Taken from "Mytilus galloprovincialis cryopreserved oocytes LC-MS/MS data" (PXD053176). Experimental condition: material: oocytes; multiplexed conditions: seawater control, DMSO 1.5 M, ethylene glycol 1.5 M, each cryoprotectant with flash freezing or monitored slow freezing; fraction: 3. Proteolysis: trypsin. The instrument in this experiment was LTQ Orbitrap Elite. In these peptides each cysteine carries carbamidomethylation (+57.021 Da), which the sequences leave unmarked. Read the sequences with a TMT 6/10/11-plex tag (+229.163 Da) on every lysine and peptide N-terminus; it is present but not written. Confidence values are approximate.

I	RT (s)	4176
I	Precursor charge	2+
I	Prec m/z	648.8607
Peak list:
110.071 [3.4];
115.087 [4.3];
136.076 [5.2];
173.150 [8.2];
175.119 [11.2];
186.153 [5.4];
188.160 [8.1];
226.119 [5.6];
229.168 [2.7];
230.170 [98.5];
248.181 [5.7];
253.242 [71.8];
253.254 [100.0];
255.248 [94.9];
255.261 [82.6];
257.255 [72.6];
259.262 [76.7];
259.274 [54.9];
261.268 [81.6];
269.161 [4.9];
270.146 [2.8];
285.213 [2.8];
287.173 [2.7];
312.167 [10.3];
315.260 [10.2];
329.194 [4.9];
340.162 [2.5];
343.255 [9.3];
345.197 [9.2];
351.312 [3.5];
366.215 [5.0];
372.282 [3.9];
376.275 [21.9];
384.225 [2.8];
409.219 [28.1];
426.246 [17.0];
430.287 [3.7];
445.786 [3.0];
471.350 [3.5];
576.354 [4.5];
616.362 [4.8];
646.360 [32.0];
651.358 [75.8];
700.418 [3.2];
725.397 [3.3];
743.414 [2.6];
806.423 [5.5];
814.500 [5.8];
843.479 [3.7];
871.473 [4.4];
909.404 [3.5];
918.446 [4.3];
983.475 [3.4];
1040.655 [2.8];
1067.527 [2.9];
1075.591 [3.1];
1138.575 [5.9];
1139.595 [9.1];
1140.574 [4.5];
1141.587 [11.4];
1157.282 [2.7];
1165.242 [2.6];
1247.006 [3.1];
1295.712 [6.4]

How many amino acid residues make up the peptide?
Its length is 10 residues.

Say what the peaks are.
m/z 230.170: whole tag
m/z 651.358: y6
m/z 646.360: b4
m/z 409.219: y4-NH3
m/z 426.246: y4
m/z 175.119: y1
m/z 312.167: y3-NH3
m/z 315.260: a1
m/z 343.255: b1
m/z 329.194: y3
m/z 871.473: b6
m/z 430.287: b2
m/z 843.479: a6
m/z 725.397: b5-H2O
m/z 743.414: b5

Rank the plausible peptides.
1) ISTDPQPPGR, probability 0.99